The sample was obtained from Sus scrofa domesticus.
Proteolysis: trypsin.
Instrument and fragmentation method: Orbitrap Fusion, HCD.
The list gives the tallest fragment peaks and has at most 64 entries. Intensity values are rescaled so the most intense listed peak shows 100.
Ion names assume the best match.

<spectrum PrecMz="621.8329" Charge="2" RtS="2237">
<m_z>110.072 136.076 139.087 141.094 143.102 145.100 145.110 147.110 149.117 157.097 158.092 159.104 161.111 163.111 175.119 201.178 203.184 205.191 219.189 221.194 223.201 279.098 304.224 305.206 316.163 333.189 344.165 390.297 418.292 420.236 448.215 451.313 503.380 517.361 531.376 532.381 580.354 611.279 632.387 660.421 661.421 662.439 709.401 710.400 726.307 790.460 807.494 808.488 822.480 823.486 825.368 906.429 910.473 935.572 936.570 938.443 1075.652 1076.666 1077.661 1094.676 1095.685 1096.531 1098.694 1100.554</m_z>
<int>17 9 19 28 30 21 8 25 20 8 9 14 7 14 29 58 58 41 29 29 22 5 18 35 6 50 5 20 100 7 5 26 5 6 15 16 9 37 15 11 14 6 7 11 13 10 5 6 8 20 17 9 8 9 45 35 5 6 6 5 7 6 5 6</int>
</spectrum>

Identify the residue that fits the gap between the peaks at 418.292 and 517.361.
The step is 99.069; valine (V) has residue mass 99.068 and matches it.

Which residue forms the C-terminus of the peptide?
The residue is arginine (R).

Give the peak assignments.
418.292 -> b_1+, 333.189 -> y_3+, 611.279 -> y_5+, 175.119 -> y_1+, 390.297 -> a_1+, 825.368 -> y_7+, 632.387 -> b_3+, 726.307 -> y_6+, 158.092 -> y_1-NH3+, 136.076 -> imm Y, 910.473 -> b_5+, 517.361 -> b_2+, 316.163 -> y_3-NH3+, 448.215 -> y_4+

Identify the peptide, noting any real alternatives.
(+304.21)-LVDYDSAR (secure)

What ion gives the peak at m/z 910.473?
The signal at m/z 910.473 is annotated b_5+: the first 5 residues (LVDYD), charge 1+.

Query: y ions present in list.
y1, y3, y4, y5, y6 and y7.

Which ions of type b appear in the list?
b1, b2, b3 and b5.

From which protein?
Amphiphysin (A0A8D0WF30), residues 349 to 356 (other genes whose proteins hold it: 36).